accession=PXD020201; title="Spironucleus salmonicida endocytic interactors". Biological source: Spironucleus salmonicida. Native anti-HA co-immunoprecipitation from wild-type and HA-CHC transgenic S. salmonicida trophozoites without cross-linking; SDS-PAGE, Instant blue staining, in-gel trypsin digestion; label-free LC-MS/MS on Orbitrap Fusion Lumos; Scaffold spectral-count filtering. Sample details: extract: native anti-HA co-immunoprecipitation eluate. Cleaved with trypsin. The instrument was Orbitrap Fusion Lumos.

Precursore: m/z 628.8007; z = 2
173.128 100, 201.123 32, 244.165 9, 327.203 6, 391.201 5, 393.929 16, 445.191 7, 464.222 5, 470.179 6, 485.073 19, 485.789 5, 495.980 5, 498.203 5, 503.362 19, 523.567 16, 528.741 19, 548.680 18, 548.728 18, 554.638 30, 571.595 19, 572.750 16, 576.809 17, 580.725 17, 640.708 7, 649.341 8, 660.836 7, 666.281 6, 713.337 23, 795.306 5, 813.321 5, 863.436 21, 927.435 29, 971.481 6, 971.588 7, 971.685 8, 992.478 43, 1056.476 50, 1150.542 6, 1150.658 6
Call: TVEDVNAHM[Oxidation]PK
Confidence in the match: confident
Modifications: oxidation on M9 | Cleavages seen: 6 of 10 | Observed mass: 1255.587 Da | Order not shown by the fragments: T1-V2, N6-H8, P10-K11
Peak annotations: 173.128 = a2 | 1056.476 = y9 | 992.478 = y9-CH4SO | 201.123 = b2 | 927.435 = y8 | 713.337 = y6 | 863.436 = y8-CH4SO | 528.741 = y9++ | 244.165 = y2 | 649.341 = y6-CH4SO | 445.191 = b4 | 470.179 = internal NAHM[Oxidation] | 327.203 = y3-CH4SO | 391.201 = y3 | 464.222 = y8++